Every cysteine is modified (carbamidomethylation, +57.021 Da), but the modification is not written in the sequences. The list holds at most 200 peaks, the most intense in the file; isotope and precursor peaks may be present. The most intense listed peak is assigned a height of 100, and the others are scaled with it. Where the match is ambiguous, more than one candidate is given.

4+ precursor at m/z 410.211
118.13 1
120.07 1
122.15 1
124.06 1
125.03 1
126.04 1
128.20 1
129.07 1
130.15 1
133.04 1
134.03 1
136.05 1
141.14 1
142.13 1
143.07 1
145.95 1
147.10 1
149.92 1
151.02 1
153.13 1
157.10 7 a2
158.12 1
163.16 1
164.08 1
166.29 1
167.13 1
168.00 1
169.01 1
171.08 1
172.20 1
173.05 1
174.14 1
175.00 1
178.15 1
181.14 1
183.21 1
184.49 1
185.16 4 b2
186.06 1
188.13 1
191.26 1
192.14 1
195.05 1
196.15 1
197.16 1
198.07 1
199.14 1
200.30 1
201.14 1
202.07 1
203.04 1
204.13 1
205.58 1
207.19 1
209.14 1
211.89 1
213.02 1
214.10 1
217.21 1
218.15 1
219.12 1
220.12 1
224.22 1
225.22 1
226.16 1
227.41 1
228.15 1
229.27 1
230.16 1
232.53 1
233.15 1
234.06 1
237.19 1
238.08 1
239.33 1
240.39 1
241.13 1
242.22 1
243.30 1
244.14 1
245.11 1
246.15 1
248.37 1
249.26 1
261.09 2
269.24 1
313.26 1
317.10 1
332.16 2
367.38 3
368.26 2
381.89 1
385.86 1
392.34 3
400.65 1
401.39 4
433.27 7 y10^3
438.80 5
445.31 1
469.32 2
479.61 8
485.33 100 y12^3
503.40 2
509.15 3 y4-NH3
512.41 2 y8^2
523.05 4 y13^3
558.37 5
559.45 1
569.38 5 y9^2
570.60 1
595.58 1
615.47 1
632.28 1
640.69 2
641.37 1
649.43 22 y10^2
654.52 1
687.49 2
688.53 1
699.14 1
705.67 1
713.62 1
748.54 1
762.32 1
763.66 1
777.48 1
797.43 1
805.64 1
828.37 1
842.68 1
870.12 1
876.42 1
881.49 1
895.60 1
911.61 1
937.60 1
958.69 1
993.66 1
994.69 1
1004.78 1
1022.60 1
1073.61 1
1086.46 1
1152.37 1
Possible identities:
* AIGVCNFNVHHLEK (50%)
* AIGVCNFNVHHIEK (50%)
Neutral mass: 1636.815 Da

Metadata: The sample derives from Staphylococcus aureus subsp. aureus str. Newman. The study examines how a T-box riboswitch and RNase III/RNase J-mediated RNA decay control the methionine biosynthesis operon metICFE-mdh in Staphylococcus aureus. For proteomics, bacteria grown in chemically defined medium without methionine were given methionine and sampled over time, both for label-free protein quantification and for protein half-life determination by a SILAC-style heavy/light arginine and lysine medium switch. Protein digestion was performed with trypsin. Fragment masses are of low resolution, good to about 0.5 m/z.